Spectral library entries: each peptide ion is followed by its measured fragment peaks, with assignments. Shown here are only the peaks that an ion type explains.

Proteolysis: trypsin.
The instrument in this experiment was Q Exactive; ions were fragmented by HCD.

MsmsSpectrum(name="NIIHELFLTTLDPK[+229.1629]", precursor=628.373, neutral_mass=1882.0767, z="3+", masses=np.array([980.561,867.479,720.409,607.328,588.354,473.333,380.196,376.280,267.112,243.137,237.170,230.173,228.136,215.142,200.142,120.082,110.073]), heights=np.array([8,13,18,9,12,100,10,74,10,7,8,26,8,7,16,37,16]), annotation=["b(8)","b(7)","b(6)","b(5)","y(3)","y(2)","IHE internal","y(1)","HE internal","EL internal","y(2) 2+","tag ion","b(2)","LT internal","a(2)","F immonium","H immonium"])
Confidence: 99%

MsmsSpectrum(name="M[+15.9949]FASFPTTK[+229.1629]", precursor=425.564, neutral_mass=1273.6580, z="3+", masses=np.array([657.418,578.377,536.255,477.328,459.318,435.174,389.186,376.279,366.152,302.153,295.114,267.119,231.115,230.173,120.082]), heights=np.array([10,24,7,60,9,8,8,65,25,22,30,31,10,62,100]), annotation=["y(4)-H2O","y(3)","b(5)-CH4SO","y(2)","y(2)-H2O","b(4)-H2O","b(4)-CH4SO","y(1)","b(3)","b(3)-CH4SO","b(2)","a(2)","b(2)-CH4SO","tag ion","F immonium"])
Confidence: 99%